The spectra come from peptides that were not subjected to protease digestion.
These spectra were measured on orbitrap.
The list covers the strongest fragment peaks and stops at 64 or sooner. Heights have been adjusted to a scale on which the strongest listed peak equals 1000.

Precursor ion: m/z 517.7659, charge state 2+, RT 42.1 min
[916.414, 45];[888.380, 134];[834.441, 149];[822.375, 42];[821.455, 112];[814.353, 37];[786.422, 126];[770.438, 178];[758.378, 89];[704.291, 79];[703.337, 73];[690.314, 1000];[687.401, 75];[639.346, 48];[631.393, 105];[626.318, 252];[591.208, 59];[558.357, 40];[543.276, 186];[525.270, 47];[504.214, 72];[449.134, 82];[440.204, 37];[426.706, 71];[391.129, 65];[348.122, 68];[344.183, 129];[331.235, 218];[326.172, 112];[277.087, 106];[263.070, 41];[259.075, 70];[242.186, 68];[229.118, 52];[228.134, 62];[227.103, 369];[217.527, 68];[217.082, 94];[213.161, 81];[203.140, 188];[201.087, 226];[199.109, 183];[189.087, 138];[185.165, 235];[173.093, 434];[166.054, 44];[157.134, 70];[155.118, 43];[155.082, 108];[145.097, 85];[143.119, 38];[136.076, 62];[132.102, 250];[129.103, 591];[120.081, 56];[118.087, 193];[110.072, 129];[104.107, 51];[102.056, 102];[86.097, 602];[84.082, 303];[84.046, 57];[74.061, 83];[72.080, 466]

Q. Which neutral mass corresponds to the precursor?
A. M = (m/z − 1.00728) × 2 = 1033.517 Da.

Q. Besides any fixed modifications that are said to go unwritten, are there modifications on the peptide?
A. Yes, the peptide has oxidation on M3.

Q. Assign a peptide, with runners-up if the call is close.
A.
#1 AEM(+15.99)ENIKAI (prob. 99%)

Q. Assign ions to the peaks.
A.
ion	m/z
Imm-L/I	86.097
a2	173.093
Imm-K-17	84.082
y1	132.102
b2	201.087
y3	331.235
y2	203.140
y7-64	770.438
y7	834.441
Imm-E	102.056
b6	704.291
y6	687.401
internal M(+15.99)ENI	504.214
b3	348.122
internal M(+15.99)EN	391.129
b5	591.208
Imm-E-18	84.046
y5	558.357
Probable co-eluting peptide: KLDADM(+15.99)PEV/2 at m/z 517.25, with y1 118.087, b2 242.186, y3 344.183, b5 543.276, b6 690.314, b8 916.414